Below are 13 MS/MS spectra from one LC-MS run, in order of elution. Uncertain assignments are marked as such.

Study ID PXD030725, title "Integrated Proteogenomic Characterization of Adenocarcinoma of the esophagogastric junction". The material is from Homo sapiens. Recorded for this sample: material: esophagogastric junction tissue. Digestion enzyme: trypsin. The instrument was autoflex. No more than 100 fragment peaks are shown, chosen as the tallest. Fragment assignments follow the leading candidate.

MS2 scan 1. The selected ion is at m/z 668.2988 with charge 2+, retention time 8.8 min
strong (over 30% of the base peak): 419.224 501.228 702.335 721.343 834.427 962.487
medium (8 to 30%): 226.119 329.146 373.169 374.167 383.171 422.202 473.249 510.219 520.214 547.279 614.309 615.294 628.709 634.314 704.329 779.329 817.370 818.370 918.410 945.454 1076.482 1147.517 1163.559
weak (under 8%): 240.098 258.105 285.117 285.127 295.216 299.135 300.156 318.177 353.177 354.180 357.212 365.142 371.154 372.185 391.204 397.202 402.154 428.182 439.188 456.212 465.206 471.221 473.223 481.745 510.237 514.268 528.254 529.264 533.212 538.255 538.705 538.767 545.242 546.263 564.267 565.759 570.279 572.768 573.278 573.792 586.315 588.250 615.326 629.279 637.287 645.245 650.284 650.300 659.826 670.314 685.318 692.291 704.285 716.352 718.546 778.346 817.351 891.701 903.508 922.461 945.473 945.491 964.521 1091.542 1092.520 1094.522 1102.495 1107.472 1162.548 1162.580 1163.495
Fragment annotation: 702.335 (y6), 817.370 (y7 +D), 918.410 (y8 +T), 510.237 (y9 2+ +T), 1076.482 (y10 +G), 1147.517 (y11 +A), 685.318 (y6-NH3), 565.759 (y11-NH3 2+), 299.135 (b4-H2O), 501.228 (b6-H2O)
Best hit: TSAGTTDPEEATR [95%]
PTMs: none
Monoisotopic mass: 1334.5950 Da
Precursor mass error: -8.9 ppm
Share of listed intensity explained: 17%
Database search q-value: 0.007
Apparently also in the isolation window: ATAEQISSQTGNK (2+, m/z 667.83): 318.177 (y3), 373.169 (b4), 419.224 (y4), 547.279 (y5), 614.309 (b6), 634.314 (y6), 721.343 (y7), 834.427 (y8), 962.487 (y9)

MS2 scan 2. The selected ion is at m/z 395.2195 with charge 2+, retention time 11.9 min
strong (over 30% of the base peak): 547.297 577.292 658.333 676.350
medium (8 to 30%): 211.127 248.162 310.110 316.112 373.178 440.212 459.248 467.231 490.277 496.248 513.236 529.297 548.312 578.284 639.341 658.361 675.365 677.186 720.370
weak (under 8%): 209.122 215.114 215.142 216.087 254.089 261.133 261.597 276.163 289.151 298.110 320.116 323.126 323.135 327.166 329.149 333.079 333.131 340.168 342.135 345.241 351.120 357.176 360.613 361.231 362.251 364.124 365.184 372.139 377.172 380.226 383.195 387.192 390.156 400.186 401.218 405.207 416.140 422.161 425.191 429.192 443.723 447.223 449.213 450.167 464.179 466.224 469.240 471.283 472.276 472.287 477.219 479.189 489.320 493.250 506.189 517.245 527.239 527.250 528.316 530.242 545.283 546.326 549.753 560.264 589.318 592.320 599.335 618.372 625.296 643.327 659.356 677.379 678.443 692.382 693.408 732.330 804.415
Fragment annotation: 248.162 (y2 +TK), 490.277 (y4 +EL), 676.350 (y6 +EG), 429.192 (b4), 643.327 (b6 +LT), 472.276 (y4-H2O), 529.297 (y5-H2O), 658.333 (y6-H2O), 215.142 (a2), 316.112 (internal EGE)
Best hit: LEGELTK [55%]

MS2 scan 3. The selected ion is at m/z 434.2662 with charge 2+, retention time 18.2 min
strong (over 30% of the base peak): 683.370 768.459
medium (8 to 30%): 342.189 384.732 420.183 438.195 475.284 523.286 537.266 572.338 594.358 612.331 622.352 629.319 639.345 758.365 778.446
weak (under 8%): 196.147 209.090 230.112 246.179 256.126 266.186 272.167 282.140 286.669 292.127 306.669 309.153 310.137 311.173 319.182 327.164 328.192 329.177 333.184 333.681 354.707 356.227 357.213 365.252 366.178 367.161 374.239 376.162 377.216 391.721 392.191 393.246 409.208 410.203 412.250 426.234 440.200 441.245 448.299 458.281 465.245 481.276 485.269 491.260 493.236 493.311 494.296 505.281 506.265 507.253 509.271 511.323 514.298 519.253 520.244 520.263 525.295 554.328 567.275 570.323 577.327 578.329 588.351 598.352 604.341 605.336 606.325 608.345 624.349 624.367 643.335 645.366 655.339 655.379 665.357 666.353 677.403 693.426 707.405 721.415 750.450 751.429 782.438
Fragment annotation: no assignments
Best hit: no confident match

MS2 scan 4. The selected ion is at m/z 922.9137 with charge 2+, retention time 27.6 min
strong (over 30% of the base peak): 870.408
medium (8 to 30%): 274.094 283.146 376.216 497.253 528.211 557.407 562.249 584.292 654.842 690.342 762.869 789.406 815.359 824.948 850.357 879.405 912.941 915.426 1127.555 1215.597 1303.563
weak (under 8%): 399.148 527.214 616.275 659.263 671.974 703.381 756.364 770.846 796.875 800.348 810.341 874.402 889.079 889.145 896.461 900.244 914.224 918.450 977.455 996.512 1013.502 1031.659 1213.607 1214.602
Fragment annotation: no assignments
Best hit: no reliable match

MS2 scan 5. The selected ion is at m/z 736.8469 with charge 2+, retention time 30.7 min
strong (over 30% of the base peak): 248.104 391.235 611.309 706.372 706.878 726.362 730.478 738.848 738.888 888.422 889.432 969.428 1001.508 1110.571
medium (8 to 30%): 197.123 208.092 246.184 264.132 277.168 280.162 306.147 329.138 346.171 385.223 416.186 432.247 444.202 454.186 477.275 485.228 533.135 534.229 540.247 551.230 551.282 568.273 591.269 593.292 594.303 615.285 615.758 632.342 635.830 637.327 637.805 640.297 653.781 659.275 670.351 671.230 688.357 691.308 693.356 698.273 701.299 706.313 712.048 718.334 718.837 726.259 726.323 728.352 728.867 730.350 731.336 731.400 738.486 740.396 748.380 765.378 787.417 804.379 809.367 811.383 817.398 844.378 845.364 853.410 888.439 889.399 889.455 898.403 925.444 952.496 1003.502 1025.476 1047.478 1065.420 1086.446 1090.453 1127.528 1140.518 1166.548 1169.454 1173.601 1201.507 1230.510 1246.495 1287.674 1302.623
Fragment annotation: 385.223 (y3 +THK), 611.309 (y5 +PE), 888.422 (y7 +YN), 1001.508 (y8 +L), 454.186 (b5-H2O), 730.350 (b7-H2O), 844.378 (b8-H2O), 845.364 (b8-NH3), 728.352 (precursor-NH3 2+)
Best hit: GIGDELYNPETHK [30%]

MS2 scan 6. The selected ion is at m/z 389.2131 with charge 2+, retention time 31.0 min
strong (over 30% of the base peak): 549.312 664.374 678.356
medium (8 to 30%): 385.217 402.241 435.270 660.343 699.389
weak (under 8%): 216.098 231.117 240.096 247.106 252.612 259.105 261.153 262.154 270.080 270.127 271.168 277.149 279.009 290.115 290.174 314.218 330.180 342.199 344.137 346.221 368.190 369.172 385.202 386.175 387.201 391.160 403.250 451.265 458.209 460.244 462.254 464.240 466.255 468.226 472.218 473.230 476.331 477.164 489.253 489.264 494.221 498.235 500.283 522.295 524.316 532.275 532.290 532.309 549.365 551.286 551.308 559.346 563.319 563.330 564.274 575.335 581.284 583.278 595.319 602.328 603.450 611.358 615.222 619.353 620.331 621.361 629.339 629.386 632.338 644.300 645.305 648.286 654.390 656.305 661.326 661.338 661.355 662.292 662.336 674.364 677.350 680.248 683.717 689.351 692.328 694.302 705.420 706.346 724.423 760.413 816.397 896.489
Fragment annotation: no assignments
Best hit: no reliable match

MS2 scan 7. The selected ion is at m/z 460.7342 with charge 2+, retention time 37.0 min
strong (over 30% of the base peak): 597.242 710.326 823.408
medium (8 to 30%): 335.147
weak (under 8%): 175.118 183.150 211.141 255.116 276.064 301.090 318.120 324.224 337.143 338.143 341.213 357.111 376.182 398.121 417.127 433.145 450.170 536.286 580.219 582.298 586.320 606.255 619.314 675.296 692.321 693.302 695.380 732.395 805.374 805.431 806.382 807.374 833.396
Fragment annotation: 175.118 (y1 +R), 335.147 (y2 +C[Carbamidomethyl]), 450.170 (y3 +D), 597.242 (y4 +F), 710.326 (y5 +I), 823.408 (y6 +I), 211.141 (b2 +PI), 324.224 (b3 +I), 586.320 (b5 +FD), 318.120 (y2-NH3), 433.145 (y3-NH3), 580.219 (y4-NH3), 692.321 (y5-H2O), 693.302 (y5-NH3), 806.382 (y6-NH3), 183.150 (a2), 276.064 (internal DC[Carbamidomethyl]), 376.182 (internal IFD)
Best hit: PIIFDC[Carbamidomethyl]R [90%]
PTMs: carbamidomethylation on C6
Monoisotopic mass: 919.4586 Da
Precursor mass error: -5.1 ppm
Share of listed intensity explained: 90%

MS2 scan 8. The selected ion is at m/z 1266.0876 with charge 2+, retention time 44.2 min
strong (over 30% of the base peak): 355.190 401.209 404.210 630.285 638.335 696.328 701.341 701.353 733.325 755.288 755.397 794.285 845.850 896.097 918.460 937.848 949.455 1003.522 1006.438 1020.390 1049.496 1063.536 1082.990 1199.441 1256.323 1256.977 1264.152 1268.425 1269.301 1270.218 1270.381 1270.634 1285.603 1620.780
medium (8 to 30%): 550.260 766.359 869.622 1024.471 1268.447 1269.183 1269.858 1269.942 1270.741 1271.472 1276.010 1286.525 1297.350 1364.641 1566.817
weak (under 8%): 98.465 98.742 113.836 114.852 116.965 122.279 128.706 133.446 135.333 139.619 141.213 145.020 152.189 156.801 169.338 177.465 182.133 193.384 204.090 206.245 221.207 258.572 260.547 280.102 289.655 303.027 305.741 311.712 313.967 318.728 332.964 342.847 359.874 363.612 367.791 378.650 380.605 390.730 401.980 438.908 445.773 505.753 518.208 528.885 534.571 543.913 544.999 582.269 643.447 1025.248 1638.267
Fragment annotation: no assignments
Best hit: unidentified

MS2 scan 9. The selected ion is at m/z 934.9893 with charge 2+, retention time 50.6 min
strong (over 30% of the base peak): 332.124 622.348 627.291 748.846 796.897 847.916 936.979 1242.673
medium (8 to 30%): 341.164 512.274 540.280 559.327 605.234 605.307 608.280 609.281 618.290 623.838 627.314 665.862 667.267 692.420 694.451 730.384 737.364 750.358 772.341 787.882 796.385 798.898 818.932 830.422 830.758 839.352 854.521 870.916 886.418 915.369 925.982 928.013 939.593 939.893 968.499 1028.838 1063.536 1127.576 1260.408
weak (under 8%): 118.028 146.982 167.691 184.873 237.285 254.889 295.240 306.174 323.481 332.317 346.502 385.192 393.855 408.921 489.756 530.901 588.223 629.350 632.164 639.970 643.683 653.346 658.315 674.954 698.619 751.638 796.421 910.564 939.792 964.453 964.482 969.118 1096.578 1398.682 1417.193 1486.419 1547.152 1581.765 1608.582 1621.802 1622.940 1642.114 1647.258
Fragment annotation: no assignments
Best hit: unassigned

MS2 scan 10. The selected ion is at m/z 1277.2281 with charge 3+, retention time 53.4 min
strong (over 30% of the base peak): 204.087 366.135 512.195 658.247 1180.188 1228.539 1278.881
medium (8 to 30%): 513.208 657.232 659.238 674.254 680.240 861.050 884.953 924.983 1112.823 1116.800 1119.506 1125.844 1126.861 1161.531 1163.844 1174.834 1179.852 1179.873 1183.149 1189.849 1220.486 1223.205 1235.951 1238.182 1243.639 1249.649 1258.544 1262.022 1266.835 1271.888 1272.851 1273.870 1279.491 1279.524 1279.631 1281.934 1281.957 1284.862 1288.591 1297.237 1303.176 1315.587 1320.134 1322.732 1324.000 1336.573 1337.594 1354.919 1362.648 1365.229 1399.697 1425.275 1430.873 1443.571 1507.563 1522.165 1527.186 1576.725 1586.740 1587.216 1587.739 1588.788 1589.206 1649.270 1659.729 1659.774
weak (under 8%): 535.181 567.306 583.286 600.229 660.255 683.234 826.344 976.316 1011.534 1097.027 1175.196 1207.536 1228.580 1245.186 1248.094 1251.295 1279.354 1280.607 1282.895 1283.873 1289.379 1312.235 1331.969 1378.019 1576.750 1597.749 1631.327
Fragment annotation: no assignments
Best hit: none found

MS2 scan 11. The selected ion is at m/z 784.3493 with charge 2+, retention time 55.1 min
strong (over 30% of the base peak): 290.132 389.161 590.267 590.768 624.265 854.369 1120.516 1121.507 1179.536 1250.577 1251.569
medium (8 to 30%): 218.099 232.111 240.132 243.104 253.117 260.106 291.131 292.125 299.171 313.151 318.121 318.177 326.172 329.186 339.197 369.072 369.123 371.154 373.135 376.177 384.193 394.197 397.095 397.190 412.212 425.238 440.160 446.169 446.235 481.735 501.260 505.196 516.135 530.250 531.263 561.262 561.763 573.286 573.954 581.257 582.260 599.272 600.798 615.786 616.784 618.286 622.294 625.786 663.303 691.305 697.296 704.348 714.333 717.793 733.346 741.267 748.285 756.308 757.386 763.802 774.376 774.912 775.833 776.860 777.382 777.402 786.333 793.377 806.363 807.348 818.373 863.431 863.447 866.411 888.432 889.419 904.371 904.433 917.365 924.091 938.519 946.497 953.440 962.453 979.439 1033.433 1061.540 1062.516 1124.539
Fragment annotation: no assignments
Best hit: no confident match

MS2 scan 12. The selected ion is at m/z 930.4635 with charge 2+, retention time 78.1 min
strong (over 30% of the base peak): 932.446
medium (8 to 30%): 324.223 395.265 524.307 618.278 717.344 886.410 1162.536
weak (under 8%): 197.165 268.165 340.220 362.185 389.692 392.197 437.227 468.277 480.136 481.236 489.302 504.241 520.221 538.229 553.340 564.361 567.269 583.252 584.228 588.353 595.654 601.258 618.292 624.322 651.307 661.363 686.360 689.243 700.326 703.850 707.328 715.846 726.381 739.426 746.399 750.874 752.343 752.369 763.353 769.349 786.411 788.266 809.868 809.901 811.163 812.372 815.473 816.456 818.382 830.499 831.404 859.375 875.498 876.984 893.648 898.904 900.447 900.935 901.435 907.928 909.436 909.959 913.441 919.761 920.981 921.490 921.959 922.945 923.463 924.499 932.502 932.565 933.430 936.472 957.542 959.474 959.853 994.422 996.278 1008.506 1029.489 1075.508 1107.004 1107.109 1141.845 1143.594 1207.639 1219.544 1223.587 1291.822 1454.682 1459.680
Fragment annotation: no assignments
Best hit: no peptide assigned

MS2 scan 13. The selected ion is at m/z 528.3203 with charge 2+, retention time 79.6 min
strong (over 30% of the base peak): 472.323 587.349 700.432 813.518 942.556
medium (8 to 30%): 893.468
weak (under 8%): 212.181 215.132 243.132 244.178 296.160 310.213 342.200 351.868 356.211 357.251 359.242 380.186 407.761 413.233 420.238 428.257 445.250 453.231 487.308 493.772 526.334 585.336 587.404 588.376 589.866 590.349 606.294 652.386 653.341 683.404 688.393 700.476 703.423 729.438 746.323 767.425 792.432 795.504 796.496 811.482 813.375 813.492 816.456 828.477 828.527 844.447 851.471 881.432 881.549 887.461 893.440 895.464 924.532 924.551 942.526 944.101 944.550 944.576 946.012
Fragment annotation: 359.242 (y3 +LAR), 472.323 (y4 +L), 587.349 (y5 +D), 700.432 (y6 +I), 813.518 (y7 +L), 942.556 (y8 +E), 243.132 (b2 +LE), 683.404 (y6-NH3), 795.504 (y7-H2O), 796.496 (y7-NH3), 924.551 (y8-H2O), 342.200 (internal LID)
Best hit: LELIDLLAR [98%]
PTMs: none
Monoisotopic mass: 1054.6386 Da
Precursor mass error: -11.9 ppm
Share of listed intensity explained: 68%
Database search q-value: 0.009